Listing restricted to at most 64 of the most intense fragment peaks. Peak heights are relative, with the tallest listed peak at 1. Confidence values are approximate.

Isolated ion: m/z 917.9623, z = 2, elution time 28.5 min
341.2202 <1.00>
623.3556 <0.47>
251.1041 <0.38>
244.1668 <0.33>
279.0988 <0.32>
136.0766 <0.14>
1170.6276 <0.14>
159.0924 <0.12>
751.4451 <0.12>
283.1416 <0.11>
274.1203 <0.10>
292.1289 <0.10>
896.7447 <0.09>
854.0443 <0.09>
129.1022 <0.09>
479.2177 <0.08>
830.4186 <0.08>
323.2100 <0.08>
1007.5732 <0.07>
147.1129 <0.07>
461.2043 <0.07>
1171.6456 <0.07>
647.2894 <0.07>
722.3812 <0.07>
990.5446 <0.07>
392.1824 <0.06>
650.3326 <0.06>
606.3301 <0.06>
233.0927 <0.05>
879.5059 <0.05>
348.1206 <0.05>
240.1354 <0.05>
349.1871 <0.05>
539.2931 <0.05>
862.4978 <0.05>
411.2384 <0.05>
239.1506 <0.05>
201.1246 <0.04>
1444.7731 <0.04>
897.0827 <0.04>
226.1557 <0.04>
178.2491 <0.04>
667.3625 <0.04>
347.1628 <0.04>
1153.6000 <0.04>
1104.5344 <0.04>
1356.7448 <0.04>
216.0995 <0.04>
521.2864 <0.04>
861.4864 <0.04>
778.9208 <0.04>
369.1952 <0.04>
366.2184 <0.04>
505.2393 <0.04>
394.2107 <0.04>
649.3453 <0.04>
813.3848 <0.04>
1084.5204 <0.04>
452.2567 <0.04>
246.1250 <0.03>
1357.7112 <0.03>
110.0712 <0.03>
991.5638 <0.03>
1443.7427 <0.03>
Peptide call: DYLSWYQQKPGQPPK
Match confidence: very high
PTMs: none
Monoisotopic mass: 1833.9050 Da
Precursor mass error: +2.8 ppm
Neutral mass: 1833.910 Da
Specificity: one end was not made by the enzyme
Fragment assignments:
341.2202 <1.00> "y3"
623.3556 <0.47> "y6"
251.1041 <0.38> "a2"
244.1668 <0.33> "y2"
279.0988 <0.32> "b2"
136.0766 <0.14> "imm Y"
1170.6276 <0.14> "y10"
159.0924 <0.12> "imm W"
751.4451 <0.12> "y7"
283.1416 <0.11> "internal PGQ"
274.1203 <0.10> "internal SW"
292.1289 <0.10> "internal YQ"
896.7447 <0.09> "n/a"
854.0443 <0.09> "n/a"
129.1022 <0.09> "y1-H2O"
479.2177 <0.08> "b4"
830.4186 <0.08> "n/a"
323.2100 <0.08> "y3-H2O"
1007.5732 <0.07> "y9"
147.1129 <0.07> "y1"
461.2043 <0.07> "b4-H2O"
1171.6456 <0.07> "n/a"
647.2894 <0.07> "b5-H2O"
722.3812 <0.07> "y12++"
990.5446 <0.07> "y9-NH3"
392.1824 <0.06> "b3"
650.3326 <0.06> "n/a"
606.3301 <0.06> "y6-NH3"
233.0927 <0.05> "n/a"
879.5059 <0.05> "y8"
348.1206 <0.05> "n/a"
240.1354 <0.05> "n/a"
349.1871 <0.05> "n/a"
539.2931 <0.05> "n/a"
862.4978 <0.05> "n/a"
411.2384 <0.05> "internal QKPG"
239.1506 <0.05> "n/a"
201.1246 <0.04> "internal LS"
1444.7731 <0.04> "n/a"
897.0827 <0.04> "n/a"
226.1557 <0.04> "y2-H2O"
178.2491 <0.04> "n/a"
667.3625 <0.04> "n/a"
347.1628 <0.04> "n/a"
1153.6000 <0.04> "y10-NH3"
1104.5344 <0.04> "n/a"
1356.7448 <0.04> "n/a"
216.0995 <0.04> "n/a"
521.2864 <0.04> "n/a"
861.4864 <0.04> "n/a"
778.9208 <0.04> "y13++"
369.1952 <0.04> "n/a"
366.2184 <0.04> "n/a"
505.2393 <0.04> "n/a"
394.2107 <0.04> "n/a"
649.3453 <0.04> "n/a"
813.3848 <0.04> "n/a"
1084.5204 <0.04> "n/a"
452.2567 <0.04> "y4-NH3"
246.1250 <0.03> "internal SW-CO"
1357.7112 <0.03> "n/a"
110.0712 <0.03> "n/a"
991.5638 <0.03> "n/a"
1443.7427 <0.03> "y12"

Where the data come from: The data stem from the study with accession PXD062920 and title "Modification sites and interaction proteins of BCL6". The biological material was derived from Homo sapiens. Enzyme: trypsin. Fragmentation was carried out by HCD, with Orbitrap Fusion Lumos as the instrument.